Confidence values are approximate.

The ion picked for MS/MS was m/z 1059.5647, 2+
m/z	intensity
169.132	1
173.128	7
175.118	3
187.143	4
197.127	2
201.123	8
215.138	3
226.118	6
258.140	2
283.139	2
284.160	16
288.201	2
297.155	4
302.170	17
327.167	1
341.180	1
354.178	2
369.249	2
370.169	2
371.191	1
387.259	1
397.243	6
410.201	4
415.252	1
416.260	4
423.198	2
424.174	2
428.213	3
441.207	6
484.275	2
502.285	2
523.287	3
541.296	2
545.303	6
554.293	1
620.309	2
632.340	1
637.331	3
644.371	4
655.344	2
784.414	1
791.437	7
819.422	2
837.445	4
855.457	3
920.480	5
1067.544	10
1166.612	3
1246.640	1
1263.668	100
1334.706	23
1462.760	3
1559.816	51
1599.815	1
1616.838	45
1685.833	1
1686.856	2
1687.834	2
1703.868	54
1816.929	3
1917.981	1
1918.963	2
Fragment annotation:
169.132  internal PV-CO
173.128  a2
175.118  y1
187.143  internal TI-CO
197.127  internal PV
201.123  b2
215.138  internal TI
226.118  internal PQ
283.139  internal GPQ
284.160  b3-H2O
288.201  y2
297.155  internal PQA
302.170  b3
354.178  internal GPQA
370.169  internal SGPQ
371.191  internal EQL
387.259  a4
397.243  b4-H2O
415.252  b4
416.260  y3
484.275  b5-H2O
502.285  b5
541.296  b6-H2O
545.303  y4
620.309  internal PVFEF
632.340  y10(2+)
644.371  y5
784.414  b8
791.437  y6
837.445  b9-H2O
855.457  b9
920.480  y7
1067.544  y8
1166.612  y9
1246.640  y10-NH3
1263.668  y10
1334.706  y11
1462.760  y12
1559.816  y13
1599.815  y14-NH3
1616.838  y14
1685.833  b16-NH3
1686.856  y15-NH3
1703.868  y15
1917.981  y17
ID: TVTISGPQAPVFEFVEQLR, very strong, 99%
Mods: none
Chemical formula: C97H152N24O29
Calculated monoisotopic mass: 2117.1157 Da
Error: -0.4 ppm
Share of listed intensity explained: 92%
Bond coverage: 17 of 18
Species: Homo sapiens
Observed mass: 2117.115 Da
Cleavage: one end was not made by the enzyme

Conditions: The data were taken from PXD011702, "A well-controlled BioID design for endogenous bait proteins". Organism: Homo sapiens. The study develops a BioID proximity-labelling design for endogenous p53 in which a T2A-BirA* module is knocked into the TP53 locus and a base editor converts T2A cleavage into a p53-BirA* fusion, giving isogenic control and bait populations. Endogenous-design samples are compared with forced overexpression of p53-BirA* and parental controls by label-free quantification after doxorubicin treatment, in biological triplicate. Sample conditions: strain: HCT116; material: cells; treatment: doxorubicin and biotin; dose: doxorubicin 1 µM; biotin 50 µM; time: 24 h; medium: McCoy's 5A with dialyzed FBS; extract: streptavidin enrichment of biotinylated proteins. The digest was prepared with trypsin. The mass spectrometer was Q Exactive. Fragment m/z values are singly charged equivalents where a charge could be assigned, and as recorded otherwise.